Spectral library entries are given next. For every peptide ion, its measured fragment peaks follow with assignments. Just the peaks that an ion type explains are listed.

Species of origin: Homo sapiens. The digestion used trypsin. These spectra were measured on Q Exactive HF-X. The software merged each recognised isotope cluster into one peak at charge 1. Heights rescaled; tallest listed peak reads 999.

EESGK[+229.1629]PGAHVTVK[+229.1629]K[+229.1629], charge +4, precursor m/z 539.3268
102.055 (rel. int. 63) (a1) | 110.071 (rel. int. 235) (Imm-H) | 230.171 (rel. int. 999) (cleaved tag) | 231.098 (rel. int. 74) (a2) |
241.082 (rel. int. 43) (b2-18) | 363.179 (rel. int. 57) (internal PGAH) | 376.276 (rel. int. 230) (y1) | 502.320 (rel. int. 87) (internal SGK[+229.1629]) |
733.534 (rel. int. 35) (y2) | 742.395 (rel. int. 38) (b5-18) | 760.406 (rel. int. 44) (b5) | 832.603 (rel. int. 54) (y3) |
933.651 (rel. int. 414) (y4) | 1032.720 (rel. int. 332) (y5) | 1169.780 (rel. int. 163) (y6) | 1297.838 (rel. int. 61) (y8) |
1394.892 (rel. int. 210) (y9) | 1896.202 (rel. int. 54) (y12)
Assignment confidence: 99%

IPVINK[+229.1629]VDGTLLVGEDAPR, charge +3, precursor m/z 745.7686
102.055 (rel. int. 58) (Imm-E) | 158.093 (rel. int. 64) (y1-17) | 175.119 (rel. int. 457) (y1) | 183.150 (rel. int. 163) (a2) |
211.145 (rel. int. 276) (b2) | 230.171 (rel. int. 999) (cleaved tag) | 255.146 (rel. int. 224) (y2-17) | 272.172 (rel. int. 116) (y2) |
310.213 (rel. int. 196) (b3) | 343.210 (rel. int. 558) (y3) | 458.237 (rel. int. 78) (y4) | 585.394 (rel. int. 80) (internal INK[+229.1629]) |
644.301 (rel. int. 205) (y6) | 684.462 (rel. int. 61) (internal VINK[+229.1629]) | 686.405 (rel. int. 74) (internal NK[+229.1629]VD) | 743.371 (rel. int. 192) (y7) |
781.516 (rel. int. 196) (internal PVINK[+229.1629]) | 856.454 (rel. int. 153) (y8) | 969.541 (rel. int. 74) (y9) | 1127.609 (rel. int. 225) (y11) |
1242.635 (rel. int. 110) (y12) | 1341.700 (rel. int. 62) (y13) | 1698.965 (rel. int. 65) (y14) | 1795.982 (rel. int. 48) (y15-17) |
1813.006 (rel. int. 162) (y15) | 1926.091 (rel. int. 191) (y16)
Assignment confidence: 99%